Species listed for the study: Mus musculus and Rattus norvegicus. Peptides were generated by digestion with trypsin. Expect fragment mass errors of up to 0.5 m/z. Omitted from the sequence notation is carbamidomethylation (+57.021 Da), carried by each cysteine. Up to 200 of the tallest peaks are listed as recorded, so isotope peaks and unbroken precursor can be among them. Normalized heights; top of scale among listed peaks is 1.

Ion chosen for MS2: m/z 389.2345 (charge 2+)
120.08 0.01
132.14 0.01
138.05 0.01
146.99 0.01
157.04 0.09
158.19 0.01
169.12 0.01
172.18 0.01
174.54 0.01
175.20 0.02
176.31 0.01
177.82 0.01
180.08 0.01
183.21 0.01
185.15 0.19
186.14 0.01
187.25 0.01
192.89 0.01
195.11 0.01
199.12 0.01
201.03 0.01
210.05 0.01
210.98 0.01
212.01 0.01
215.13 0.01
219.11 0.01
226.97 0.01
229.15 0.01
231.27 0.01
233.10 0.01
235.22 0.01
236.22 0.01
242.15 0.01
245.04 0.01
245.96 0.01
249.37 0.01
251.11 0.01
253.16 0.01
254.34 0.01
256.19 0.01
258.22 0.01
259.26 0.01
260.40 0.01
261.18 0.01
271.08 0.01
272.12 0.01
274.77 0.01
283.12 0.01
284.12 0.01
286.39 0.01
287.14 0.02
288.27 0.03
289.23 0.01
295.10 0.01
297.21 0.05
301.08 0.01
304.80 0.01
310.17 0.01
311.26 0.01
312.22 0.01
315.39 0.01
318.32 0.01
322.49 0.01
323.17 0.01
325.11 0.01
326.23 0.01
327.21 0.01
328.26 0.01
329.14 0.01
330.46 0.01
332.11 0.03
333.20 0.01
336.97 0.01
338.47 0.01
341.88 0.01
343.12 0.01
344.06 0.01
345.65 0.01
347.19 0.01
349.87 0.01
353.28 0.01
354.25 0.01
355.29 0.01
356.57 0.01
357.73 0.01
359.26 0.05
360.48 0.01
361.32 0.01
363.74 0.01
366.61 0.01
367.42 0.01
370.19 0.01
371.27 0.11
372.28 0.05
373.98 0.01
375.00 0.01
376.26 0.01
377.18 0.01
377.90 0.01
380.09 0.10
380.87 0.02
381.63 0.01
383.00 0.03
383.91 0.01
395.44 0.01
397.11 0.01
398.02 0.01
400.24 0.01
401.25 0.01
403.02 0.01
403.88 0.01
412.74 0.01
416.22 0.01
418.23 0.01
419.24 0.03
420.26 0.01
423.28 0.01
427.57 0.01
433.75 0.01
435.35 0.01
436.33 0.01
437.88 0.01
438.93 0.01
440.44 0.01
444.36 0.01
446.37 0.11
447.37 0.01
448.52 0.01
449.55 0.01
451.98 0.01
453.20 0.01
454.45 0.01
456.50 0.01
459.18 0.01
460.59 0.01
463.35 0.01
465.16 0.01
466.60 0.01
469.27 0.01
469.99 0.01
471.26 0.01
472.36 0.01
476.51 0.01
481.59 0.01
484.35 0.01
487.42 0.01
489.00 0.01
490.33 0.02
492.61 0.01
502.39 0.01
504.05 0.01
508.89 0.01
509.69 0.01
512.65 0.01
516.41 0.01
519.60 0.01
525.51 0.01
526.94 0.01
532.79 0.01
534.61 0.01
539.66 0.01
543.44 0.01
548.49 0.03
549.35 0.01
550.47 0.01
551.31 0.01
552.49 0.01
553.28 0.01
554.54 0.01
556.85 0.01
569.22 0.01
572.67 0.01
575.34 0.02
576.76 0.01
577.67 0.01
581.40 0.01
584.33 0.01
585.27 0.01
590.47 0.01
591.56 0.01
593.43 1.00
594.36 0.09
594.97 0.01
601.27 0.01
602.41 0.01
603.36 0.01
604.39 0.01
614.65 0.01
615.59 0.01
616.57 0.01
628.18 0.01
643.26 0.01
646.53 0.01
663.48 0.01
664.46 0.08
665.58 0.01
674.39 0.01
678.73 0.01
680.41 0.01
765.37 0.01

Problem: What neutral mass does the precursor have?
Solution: 776.454 Da, i.e. (m/z − 1.00728) × 2.

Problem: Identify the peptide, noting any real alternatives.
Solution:
1. AISAFLR, fairly confident

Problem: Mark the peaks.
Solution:
593.43	y5
185.15	b2
380.09	precursor-H2O(2+)
157.04	a2 or y1-H2O
594.36	y5 M+1
297.21	y5(2+)
288.27	y2

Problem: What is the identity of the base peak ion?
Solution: The m/z 593.43 peak is y5, meaning the last 5 residues (SAFLR), charge 1+.